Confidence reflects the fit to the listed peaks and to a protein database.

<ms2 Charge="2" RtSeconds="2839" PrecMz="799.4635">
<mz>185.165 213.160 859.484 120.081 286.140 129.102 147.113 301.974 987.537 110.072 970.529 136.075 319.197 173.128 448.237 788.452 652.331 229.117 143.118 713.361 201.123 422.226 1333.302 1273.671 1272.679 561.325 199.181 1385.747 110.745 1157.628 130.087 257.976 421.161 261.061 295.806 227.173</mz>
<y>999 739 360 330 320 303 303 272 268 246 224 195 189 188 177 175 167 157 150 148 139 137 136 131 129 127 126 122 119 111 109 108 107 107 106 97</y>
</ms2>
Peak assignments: 147.11: y1 +K, 319.20: y3 +TA, 448.24: y4 +E, 561.33: y5 +L, 788.45: y7 +NL, 859.48: y8 +A, 987.54: y9 +Q, 1272.68: y12 +DGI, 213.16: b2 +VL, 129.10: y1-H2O, 130.09: y1-NH3, 201.12: y2-NH3, 185.17: a2, 229.12: internal LD, 286.14: internal LDG
Candidate sequences:
1. VLLDGIQANLLETAK (prob. 99%)
Modified residues: none
Elemental formula: C71H124N18O23
Matched intensity: 57%
Cleavages seen: 9 of 14
Neutral mass: 1596.912 Da
Residues the ladder does not order: V1-L2, D4-I6, N9-L10, T13-A14

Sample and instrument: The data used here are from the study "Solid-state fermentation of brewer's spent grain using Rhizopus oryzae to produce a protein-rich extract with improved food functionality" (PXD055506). The study's record names Hordeum vulgare and Rhizopus arrhizus. Proteins extracted in iST PreOmics Lyse buffer with focused ultrasonication, digested with the iST PreOmics kit; LC-MS/MS on a Q Exactive HF. Experimental condition: treatment: solid-state fermentation with Rhizopus oryzae. The digestion used trypsin. Tandem mass spectra were obtained on Q Exactive HF by means of HCD fragmentation.